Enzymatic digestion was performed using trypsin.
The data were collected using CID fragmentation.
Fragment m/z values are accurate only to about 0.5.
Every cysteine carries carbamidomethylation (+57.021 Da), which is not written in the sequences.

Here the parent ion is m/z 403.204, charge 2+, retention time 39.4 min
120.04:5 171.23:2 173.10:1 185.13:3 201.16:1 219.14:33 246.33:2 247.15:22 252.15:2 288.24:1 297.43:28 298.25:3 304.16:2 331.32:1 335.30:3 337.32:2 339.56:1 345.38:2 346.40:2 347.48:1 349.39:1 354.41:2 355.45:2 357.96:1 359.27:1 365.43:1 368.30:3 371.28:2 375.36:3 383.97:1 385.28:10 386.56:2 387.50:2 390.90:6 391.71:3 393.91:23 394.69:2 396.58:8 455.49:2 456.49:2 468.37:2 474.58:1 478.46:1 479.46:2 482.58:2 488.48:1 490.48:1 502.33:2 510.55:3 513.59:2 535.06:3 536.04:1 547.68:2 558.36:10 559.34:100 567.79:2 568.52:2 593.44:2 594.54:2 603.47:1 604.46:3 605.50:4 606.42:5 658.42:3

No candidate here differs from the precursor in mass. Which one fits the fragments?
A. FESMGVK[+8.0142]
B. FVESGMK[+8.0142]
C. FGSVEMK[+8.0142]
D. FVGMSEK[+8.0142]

D (FVGMSEK[+8.0142]).

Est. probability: 0.90
Ions assigned: {"a2+": 219.14, "b2+": 247.15, "y3+": 371.28, "parent-H2O++": 393.91, "y5+": 559.34, "y6+": 658.42}